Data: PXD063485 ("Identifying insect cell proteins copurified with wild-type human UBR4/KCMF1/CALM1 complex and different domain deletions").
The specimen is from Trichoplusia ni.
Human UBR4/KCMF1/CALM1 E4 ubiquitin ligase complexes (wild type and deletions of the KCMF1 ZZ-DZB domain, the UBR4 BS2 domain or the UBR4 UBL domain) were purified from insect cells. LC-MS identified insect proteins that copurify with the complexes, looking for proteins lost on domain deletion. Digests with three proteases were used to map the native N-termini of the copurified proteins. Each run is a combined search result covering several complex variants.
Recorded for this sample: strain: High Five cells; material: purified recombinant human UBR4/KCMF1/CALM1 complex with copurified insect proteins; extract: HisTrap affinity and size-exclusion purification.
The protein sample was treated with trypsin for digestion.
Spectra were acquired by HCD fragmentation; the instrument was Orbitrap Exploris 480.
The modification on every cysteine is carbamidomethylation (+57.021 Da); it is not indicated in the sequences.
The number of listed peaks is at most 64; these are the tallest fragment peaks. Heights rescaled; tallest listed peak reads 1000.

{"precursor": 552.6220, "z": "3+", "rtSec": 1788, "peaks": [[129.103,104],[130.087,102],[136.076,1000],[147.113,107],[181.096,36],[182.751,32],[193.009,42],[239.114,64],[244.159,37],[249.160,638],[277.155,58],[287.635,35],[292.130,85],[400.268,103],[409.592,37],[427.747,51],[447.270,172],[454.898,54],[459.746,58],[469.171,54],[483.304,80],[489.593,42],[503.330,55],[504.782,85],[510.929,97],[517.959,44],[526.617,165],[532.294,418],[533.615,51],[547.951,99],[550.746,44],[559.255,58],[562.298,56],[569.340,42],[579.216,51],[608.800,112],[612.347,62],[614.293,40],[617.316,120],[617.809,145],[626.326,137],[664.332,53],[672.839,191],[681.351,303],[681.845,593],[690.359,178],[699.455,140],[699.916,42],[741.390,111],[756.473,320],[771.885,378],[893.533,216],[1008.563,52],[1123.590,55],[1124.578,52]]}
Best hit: LYQQDDHGPVRTVK - 99%
Modifications: none | Chemical formula: C72H114N22O23 | Monoisotopic mass: 1654.8427 Da | Error: +0.9 ppm | Explained intensity: 67% | Bonds covered: 10 of 13 | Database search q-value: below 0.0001 | Species: Trichoplusia ni | Stretches of unproven order: P9-V10, R11-V13
Peaks accounted for: 136.076 -> immonium Y | 249.160 -> a2+ | 681.845 -> y12-NH3++ | 771.885 -> y13++ | 756.473 -> y7+ | 681.351 -> y12-H2O++ | 893.533 -> y8+ | 690.359 -> y12++ | 447.270 -> y8++ | 617.809 -> y11-NH3++ | 699.455 -> y6+ | 626.326 -> y11++ | 617.316 -> y11-H2O++ | 147.113 -> y1+ | 129.103 -> y1-H2O+ | 130.087 -> y1-NH3+ | 292.130 -> internal-YQ | 504.782 -> y9++ | 277.155 -> b2+ | 562.298 -> y10++ | 503.330 -> y4+ | 1123.590 -> y10+ | 1008.563 -> y9+